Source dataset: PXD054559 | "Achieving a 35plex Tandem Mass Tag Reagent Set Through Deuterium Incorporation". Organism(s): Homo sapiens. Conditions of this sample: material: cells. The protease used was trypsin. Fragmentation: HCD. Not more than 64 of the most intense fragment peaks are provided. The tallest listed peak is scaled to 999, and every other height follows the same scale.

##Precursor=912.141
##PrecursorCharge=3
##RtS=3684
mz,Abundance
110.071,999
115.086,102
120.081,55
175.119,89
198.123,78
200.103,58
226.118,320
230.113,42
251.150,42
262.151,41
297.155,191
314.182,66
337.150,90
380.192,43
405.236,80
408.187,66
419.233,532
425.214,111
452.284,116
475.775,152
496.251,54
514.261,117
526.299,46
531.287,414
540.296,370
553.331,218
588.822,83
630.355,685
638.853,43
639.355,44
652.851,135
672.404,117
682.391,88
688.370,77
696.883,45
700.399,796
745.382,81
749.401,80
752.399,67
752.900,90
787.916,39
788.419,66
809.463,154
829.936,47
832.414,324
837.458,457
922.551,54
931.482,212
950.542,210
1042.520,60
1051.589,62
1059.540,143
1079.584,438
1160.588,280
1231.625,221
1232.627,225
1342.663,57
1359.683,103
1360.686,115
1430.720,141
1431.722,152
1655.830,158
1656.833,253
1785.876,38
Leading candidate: [+304.2071]-FTFHLEPQAQATQVSDVPATSR
P(correct): 99%
Theoretical neutral mass: 2733.4047 Da; Explained intensity: 93%; Backbone bonds with an ion: 19 of 21; Source protein: Coiled-coil domain-containing protein 22 (CCDC22, O60826); Protein positions: 299-320; Taxon: Homo sapiens; Residues whose order the peaks leave open: P18-T20
Ion assignments: immonium H at 110.071, immonium F at 120.081, y1 at 175.119, internal-PQ-CO at 198.123, internal-QA at 200.103, internal-PQ at 226.118, internal-TQ at 230.113, internal-HL at 251.150, y2 at 262.151, internal-PQA at 297.155, internal-HLE at 380.192, b4^2+ at 419.233, internal-PQAQ at 425.214, b1 at 452.284, b5^2+ at 475.775, internal-PQAQA at 496.251, y5-NH3 at 514.261, y5 at 531.287, b6^2+ at 540.296, b2 at 553.331, b7^2+ at 588.822, y6 at 630.355, b8^2+ at 652.851, a3 at 672.404, b3-H2O at 682.391, b9^2+ at 688.370, b3 at 700.399, y7 at 745.382, b10^2+ at 752.399, b10^2+ isotope at 752.900, b11^2+ at 787.916, b11^2+ isotope at 788.419, a4 at 809.463, y8 at 832.414, b4 at 837.458, a5 at 922.551, y9 at 931.482, b5 at 950.542, y10-NH3 at 1042.520, a6 at 1051.589, y10 at 1059.540, b6 at 1079.584, y11 at 1160.588, y12 at 1231.625, y12 isotope at 1232.627, y13-NH3 at 1342.663, y13 at 1359.683, y13 isotope at 1360.686, y14 at 1430.720, y14 isotope at 1431.722, y16 at 1655.830, y16 isotope at 1656.833